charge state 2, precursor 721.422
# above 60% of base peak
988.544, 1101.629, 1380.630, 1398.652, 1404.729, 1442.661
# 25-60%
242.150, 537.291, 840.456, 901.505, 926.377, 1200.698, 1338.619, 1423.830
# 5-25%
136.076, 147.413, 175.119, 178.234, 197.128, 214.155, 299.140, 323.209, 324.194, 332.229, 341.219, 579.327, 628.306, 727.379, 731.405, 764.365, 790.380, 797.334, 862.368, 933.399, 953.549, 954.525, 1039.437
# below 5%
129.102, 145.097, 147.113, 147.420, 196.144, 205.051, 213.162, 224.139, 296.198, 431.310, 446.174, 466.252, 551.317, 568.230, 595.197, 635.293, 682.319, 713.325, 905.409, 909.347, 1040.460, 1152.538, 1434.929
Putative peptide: QLVLSGLGDQVGKK, 99%
Elemental formula: C63H112N18O20 | Theoretical neutral mass: 1440.8300 Da | Matched intensity: 30% | Cleavages seen: 7 of 13 | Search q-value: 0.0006 | Neutral mass: 1440.829 Da | Residues the ladder does not order: Q1-L2, G6-L7, G8-V11, G12-K13
Assigned peaks:
ion	m/z
y1-H2O	129.102
y1	147.113
a2	214.155
b2-H2O	224.139
b2	242.150
b3-H2O	323.209
b3-NH3	324.194
y3	332.229
b3	341.219
y11^2+	551.317
y7	731.405
y9	901.505
y10	988.544
y11	1101.629
y12	1200.698

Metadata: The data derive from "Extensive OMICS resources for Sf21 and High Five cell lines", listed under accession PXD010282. Species in the dataset: Spodoptera frugiperda and Trichoplusia ni. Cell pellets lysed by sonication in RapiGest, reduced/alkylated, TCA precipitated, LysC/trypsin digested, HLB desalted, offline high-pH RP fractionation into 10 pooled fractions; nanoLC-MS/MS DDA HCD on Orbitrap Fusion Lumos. Conditions of this sample: strain: High Five; material: cells; extract: tryptic peptides, high pH reversed-phase prefractionated; method: MaxQuant Andromeda peak list, HCD FTMS. The digest was prepared with trypsin. These are deconvoluted peaks, so an ion of higher charge, the precursor included, can appear at its 1+ m/z.